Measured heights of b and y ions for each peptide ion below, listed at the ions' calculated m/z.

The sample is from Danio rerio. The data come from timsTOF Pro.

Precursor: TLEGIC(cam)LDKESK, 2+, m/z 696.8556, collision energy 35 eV
215.139 40 b2
344.182 44 b3
363.187 43 y3
401.203 58 b4
491.282 34 y4
514.287 29 b5
606.309 29 y5
674.318 17 b6
719.393 100 y6
879.424 52 y7
992.508 35 y8
1049.530 25 y9
1159.566 33 b10
1178.572 24 y10
1246.598 8 b11

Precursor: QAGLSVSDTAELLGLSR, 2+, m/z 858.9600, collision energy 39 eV
200.103 22 b2
257.124 33 b3
262.151 28 y2
370.208 53 b4
375.235 27 y3
432.257 100 y4
457.241 26 b5
545.341 48 y5
556.309 50 b6
643.341 6 b7
658.425 35 y6
758.368 14 b8
787.467 20 y7
858.504 40 y8
859.416 32 b9
930.453 35 b10
959.552 43 y9
1059.495 36 b11
1074.579 16 y10
1161.611 45 y11
1260.679 15 y12
1285.663 18 b13
1342.685 22 b14
1347.711 15 y13

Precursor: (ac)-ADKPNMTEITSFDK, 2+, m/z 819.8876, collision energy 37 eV
229.082 39 b2
262.140 82 y2
357.177 45 b3
409.208 17 y3
454.230 9 b4
496.240 100 y4
568.273 19 b5
597.288 43 y5
699.313 19 b6
710.372 50 y6
800.361 45 b7
839.415 12 y7
929.403 33 b8
940.462 35 y8
1042.487 22 b9
1071.503 11 y9
1143.535 46 b10
1185.546 47 y10
1282.598 56 y11

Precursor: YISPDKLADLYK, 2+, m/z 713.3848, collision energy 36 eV
277.155 48 b2
310.176 63 y2
364.187 71 b3
423.260 68 y3
461.239 47 b4
538.287 12 y4
609.324 39 y5
704.361 60 b6
722.408 49 y6
817.445 35 b7
850.503 64 y7
888.483 100 b8
965.530 32 y8
1003.509 85 b9
1062.583 12 y9
1116.594 12 b10
1149.615 32 y10
1279.657 49 b11

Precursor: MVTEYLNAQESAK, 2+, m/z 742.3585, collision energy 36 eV
231.116 11 b2
305.182 49 y3
332.164 46 b3
434.225 16 y4
461.206 13 b4
562.283 41 y5
624.270 11 b5
633.320 100 y6
737.354 31 b6
747.363 70 y7
860.447 41 y8
922.434 49 b8
1023.511 53 y9
1050.492 10 b9
1152.553 71 y10
1253.601 23 y11

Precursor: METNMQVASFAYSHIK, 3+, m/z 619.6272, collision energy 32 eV
260.197 9 y2
261.090 8 b2
324.179 13 y5++
359.698 12 y6++
362.138 11 b3
397.256 23 y3
433.232 8 y7++
476.181 24 b4
476.748 9 y8++
484.288 50 y4
512.267 2 y9++
561.801 14 y10++
607.221 8 b5
625.830 14 y11++
647.351 73 y5
691.350 10 y12++
718.388 12 y6
735.280 27 b6
748.372 7 y13++
798.896 9 y14++
799.342 5 b14++
834.348 2 b7
855.884 2 b15++
863.417 8 y15++
865.457 19 y7
905.386 11 b8
952.489 17 y8
992.418 2 b9
1023.526 100 y9
1122.594 37 y10
1250.653 13 y11
1381.693 2 y12

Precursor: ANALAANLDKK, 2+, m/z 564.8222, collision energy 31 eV
257.124 5 b3
275.208 17 y2
370.208 31 b4
390.235 39 y3
441.246 13 b5
503.319 23 y4
512.283 11 b6
617.362 41 y5
688.399 81 y6
739.410 15 b8
759.436 100 y7
854.437 15 b9
872.520 33 y8
943.557 16 y9
1057.600 4 y10

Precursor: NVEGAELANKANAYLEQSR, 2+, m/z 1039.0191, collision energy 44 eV
214.119 46 b2
262.151 51 y2
343.161 12 b3
390.210 36 y3
400.183 50 b4
471.220 30 b5
519.252 43 y4
600.262 12 b6
632.336 32 y5
713.346 100 b7
784.384 11 b8
795.400 38 y6
866.437 29 y7
980.480 36 y8
1051.517 33 y9
1097.559 17 b11
1179.612 19 y10
1293.655 9 y11
1477.776 9 y13

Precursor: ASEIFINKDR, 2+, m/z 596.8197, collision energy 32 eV
288.119 100 b3
290.146 19 y2
401.203 56 b4
418.241 33 y3
532.284 13 y4
548.271 33 b5
645.368 32 y5
661.356 6 b6
775.398 13 b7
792.436 15 y6
905.520 29 y7
1018.520 17 b9
1034.563 19 y8
1121.595 16 y9

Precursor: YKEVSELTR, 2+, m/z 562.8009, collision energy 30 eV
276.167 61 y2
292.166 76 b2
421.208 37 b3
518.293 90 y4
520.277 77 b4
605.325 37 y5
704.394 66 y6
833.436 100 y7
849.435 34 b7

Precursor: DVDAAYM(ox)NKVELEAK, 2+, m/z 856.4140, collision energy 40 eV
215.103 7 b2
218.150 27 y2
330.130 100 b3
347.193 30 y3
401.167 66 b4
460.277 88 y4
472.204 52 b5
589.319 26 y5
635.267 29 b6
688.388 34 y6
782.303 18 b7
816.483 7 y7
896.345 25 b8
930.525 33 y8
1024.440 6 b9
1077.561 14 y9
1123.509 47 b10
1240.624 14 y10
1252.551 13 b11
1365.635 26 b12
1494.678 34 b13